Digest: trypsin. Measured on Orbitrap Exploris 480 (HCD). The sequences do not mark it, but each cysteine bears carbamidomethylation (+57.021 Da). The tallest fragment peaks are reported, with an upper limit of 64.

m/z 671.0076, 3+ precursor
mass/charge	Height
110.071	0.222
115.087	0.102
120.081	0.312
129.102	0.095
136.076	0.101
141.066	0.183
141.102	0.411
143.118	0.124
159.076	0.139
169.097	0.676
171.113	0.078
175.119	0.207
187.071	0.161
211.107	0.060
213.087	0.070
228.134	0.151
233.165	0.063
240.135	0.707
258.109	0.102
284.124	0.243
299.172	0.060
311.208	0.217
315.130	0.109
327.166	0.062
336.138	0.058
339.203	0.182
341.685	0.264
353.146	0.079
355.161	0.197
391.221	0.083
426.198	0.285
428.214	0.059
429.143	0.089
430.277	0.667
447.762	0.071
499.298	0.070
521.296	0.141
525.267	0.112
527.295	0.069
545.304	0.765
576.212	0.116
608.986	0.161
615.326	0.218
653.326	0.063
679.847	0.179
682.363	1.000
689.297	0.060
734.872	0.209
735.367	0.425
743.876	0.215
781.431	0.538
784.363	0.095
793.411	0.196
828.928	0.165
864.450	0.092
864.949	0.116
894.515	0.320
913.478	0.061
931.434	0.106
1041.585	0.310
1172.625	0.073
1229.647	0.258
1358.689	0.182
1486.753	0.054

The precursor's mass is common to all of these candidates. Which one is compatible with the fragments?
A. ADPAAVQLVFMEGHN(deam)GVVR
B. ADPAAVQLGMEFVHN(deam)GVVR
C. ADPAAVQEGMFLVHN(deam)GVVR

Answer: C

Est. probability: 0.99
Peak labels: y6 682.363 | y5 545.304 | internal-PAA 240.135 | internal-PA 169.097 | y4 430.277 | y7 781.431 | y13-NH3++ 735.367 | internal-PA-CO 141.102 | y8 894.515 | imm F 120.081 | y9 1041.585 | b5 426.198 | y6++ 341.685 | y11 1229.647 | b3 284.124 | imm H 110.071 | y11++ 615.326 | y13++ 743.876 | y13-H2O++ 734.872 | y1 175.119 | b4 355.161 | y14++ 793.411 | internal-PAAV 339.203 | y12 1358.689 | y12++ 679.847 | y15++ 828.928 | b2 187.071 | y17+++ 608.986 | internal-VQ 228.134 | y9++ 521.296 | a2 159.076 | internal-AV-CO 143.118 | y16++ isotope 864.949 | b6 525.267 | internal-QEG 315.130 | internal-QE 258.109 | y16++ 864.450 | y7++ 391.221 | internal-AV 171.113 | y10 1172.625 | y8++ 447.762 | internal-DP 213.087 | b7 653.326 | a4 327.166 | internal-AVQ 299.172 | internal-AVQE 428.214 | internal-GMF 336.138 | y13 1486.753